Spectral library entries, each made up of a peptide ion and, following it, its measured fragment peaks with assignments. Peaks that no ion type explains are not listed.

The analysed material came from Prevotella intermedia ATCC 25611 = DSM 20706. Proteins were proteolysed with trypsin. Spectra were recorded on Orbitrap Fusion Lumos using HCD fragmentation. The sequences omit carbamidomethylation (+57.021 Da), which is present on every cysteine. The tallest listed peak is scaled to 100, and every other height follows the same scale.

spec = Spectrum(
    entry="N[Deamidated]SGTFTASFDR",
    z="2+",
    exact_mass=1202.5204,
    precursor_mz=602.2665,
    peaks=[
    (120.0801, 13, "immonium F"),
    (159.0758, 5, "int(GT)"),
    (175.0705, 13, "a(2)"),
    (175.1182, 21, "y(1)"),
    (185.0549, 9, "b(2)-H2O"),
    (203.0655, 12, "b(2)"),
    (221.1278, 6, "int(TF-CO)"),
    (231.1120, 3, "int(TF-H2O)"),
    (242.0763, 19, "b(3)-H2O"),
    (249.1227, 6, "int(TF)"),
    (260.0867, 6, "b(3)"),
    (290.1450, 3, "y(2)"),
    (333.1397, 5, "a(4)"),
    (343.1238, 17, "b(4)-H2O"),
    (361.1344, 9, "b(4)"),
    (413.1972, 3, "y(7)-H2O++"),
    (437.2132, 7, "y(3)"),
    (463.7209, 3, "y(8)-H2O++"),
    (490.1920, 10, "b(5)-H2O"),
    (492.2309, 8, "y(9)-H2O++"),
    (524.2451, 31, "y(4)"),
    (591.2389, 3, "b(6)-H2O"),
    (593.2620, 4, "parent-H2O++"),
    (595.2819, 54, "y(5)"),
    (678.3194, 4, "y(6)-H2O"),
    (696.3290, 100, "y(6)"),
    (825.3871, 7, "y(7)-H2O"),
    (843.3972, 80, "y(7)"),
    (926.4363, 3, "y(8)-H2O"),
    (944.4441, 15, "y(8)"),
    (983.4534, 6, "y(9)-H2O"),
    (1001.4662, 27, "y(9)"),
    (1088.4989, 3, "y(10)")
]
)
Assignment confidence: 99%

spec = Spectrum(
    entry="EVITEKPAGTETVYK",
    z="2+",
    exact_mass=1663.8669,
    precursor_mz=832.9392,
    peaks=[
    (129.1017, 42, "y(1)-H2O"),
    (130.0858, 5, "y(1)-NH3"),
    (136.0751, 14, "immonium Y"),
    (147.1121, 13, "y(1)"),
    (197.1277, 4, "int(IT-H2O)"),
    (201.1227, 27, "a(2)"),
    (203.1021, 4, "int(TE-CO)"),
    (211.1072, 6, "b(2)-H2O"),
    (213.0868, 4, "int(TE-H2O)"),
    (215.1383, 7, "int(IT)"),
    (229.1176, 48, "b(2)"),
    (231.0967, 6, "int(TE)"),
    (240.1336, 17, "int(EK-H2O)"),
    (258.1450, 4, "int(EK)"),
    (292.1646, 6, "y(2)-H2O"),
    (310.1755, 30, "y(2)"),
    (324.1916, 6, "b(3)-H2O"),
    (342.2017, 12, "b(3)"),
    (359.1913, 10, "int(TEK)"),
    (409.2443, 7, "y(3)"),
    (425.2390, 19, "b(4)-H2O"),
    (443.2501, 8, "b(4)"),
    (456.2078, 5, "int(PAGTE)"),
    (510.2910, 7, "y(4)"),
    (547.2985, 6, "y(10)++"),
    (554.2806, 10, "b(5)-H2O"),
    (557.2562, 6, "int(PAGTET)"),
    (572.2939, 4, "b(5)"),
    (662.3430, 7, "y(12)++"),
    (718.8842, 12, "y(13)++"),
    (719.3865, 13, "y(13)++ isotope"),
    (797.4023, 7, "y(7)"),
    (823.9341, 10, "parent-H2O++"),
    (868.4434, 5, "y(8)"),
    (947.4794, 9, "y(9)-H2O"),
    (965.4916, 100, "y(9)"),
    (1093.5861, 21, "y(10)"),
    (1222.6301, 8, "y(11)"),
    (1238.6243, 7, "b(12)-H2O"),
    (1323.6736, 17, "y(12)"),
    (1324.6793, 20, "y(12) isotope"),
    (1355.6942, 6, "b(13)"),
    (1436.7583, 7, "y(13)"),
    (1437.7572, 7, "y(13) isotope")
]
)
Assignment confidence: 99%

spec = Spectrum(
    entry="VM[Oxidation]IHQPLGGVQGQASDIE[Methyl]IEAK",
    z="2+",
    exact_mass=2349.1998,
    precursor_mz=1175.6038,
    peaks=[
    (110.0708, 23, "immonium H"),
    (129.1016, 13, "y(1)-H2O"),
    (218.1493, 32, "y(2)"),
    (223.1541, 10, "int(IH-CO)"),
    (247.1101, 22, "b(2)"),
    (251.1485, 11, "int(IH)"),
    (266.1240, 37, "int(HQ)"),
    (329.1803, 24, "y(3)-H2O"),
    (347.1918, 23, "y(3)"),
    (360.1958, 14, "b(3)"),
    (379.2094, 13, "int(IHQ)"),
    (433.2545, 16, "b(4)-CH4SO"),
    (460.2759, 24, "y(4)"),
    (469.2589, 23, "a(4)"),
    (497.2529, 41, "b(4)"),
    (526.2440, 11, "int(M[Oxidation]IHQ)"),
    (561.3136, 50, "b(5)-CH4SO"),
    (597.3169, 17, "a(5)"),
    (603.3346, 25, "y(5)"),
    (625.3116, 94, "b(5)"),
    (716.4182, 30, "y(6)"),
    (831.4426, 12, "y(7)"),
    (835.4446, 16, "b(7)"),
    (892.4614, 14, "b(8)"),
    (918.4771, 17, "y(8)"),
    (996.0013, 16, "y(19)++"),
    (1048.5553, 17, "b(10)"),
    (1126.0770, 12, "y(21)++"),
    (1143.6046, 45, "parent-CH4SO++"),
    (1361.7090, 10, "b(13)"),
    (1515.7650, 25, "y(15)"),
    (1634.7925, 17, "b(16)"),
    (1725.8961, 100, "y(17)"),
    (1836.9313, 14, "y(18)-NH3")
]
)
Assignment confidence: 90%